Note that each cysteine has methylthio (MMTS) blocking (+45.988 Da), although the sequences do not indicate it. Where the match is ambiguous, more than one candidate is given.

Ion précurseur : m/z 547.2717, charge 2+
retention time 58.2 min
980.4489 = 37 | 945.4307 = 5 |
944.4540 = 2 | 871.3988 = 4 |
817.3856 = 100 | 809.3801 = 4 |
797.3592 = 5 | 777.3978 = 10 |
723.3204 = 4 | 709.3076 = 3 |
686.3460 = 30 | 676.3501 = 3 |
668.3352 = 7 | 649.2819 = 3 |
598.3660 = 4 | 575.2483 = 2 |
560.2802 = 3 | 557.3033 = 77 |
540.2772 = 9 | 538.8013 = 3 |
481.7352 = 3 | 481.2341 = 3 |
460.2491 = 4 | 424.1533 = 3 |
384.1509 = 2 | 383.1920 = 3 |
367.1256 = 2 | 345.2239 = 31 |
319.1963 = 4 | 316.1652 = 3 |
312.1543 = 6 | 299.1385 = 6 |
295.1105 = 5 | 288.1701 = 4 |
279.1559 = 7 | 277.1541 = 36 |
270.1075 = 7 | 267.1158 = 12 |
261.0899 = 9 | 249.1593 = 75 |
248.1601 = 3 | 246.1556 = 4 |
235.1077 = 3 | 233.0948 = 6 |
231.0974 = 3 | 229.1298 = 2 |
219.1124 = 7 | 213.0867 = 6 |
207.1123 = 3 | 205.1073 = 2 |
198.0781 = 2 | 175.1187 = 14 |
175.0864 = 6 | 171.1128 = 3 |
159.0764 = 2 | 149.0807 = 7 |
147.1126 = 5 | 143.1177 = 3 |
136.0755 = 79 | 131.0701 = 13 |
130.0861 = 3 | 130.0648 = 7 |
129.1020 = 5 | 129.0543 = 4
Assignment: IYMEPDVAR
P(correct): 0.99
Elemental formula: C48H76N12O15S
Calculated mass: 1092.5274 Da
Precursor mass error: +1.3 ppm
Explained intensity: 77%
Bond coverage: 8 of 8
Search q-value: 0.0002
Stretches of unproven order: none
Explained peaks:
136.0755 Imm-Y
143.1177 int. VA-28
171.1128 int. VA
175.1187 y1
213.0867 int. PD
229.1298 y2-17
233.0948 int. ME-28
246.1556 y2
249.1593 a2
261.0899 int. ME
267.1158 int. YM-28
277.1541 b2
279.1559 y5(2+)
295.1105 int. YM
312.1543 int. PDV
345.2239 y3
383.1920 int. PDVA
424.1533 int. YME
460.2491 y4
540.2772 y5-17
557.3033 y5
668.3352 y6-18
686.3460 y6
817.3856 y7
980.4489 y8

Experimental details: Material from Marchantia polymorpha was analysed. Peptides were produced with trypsin as the protease. MS/MS on Orbitrap Exploris 480, fragmentation by HCD.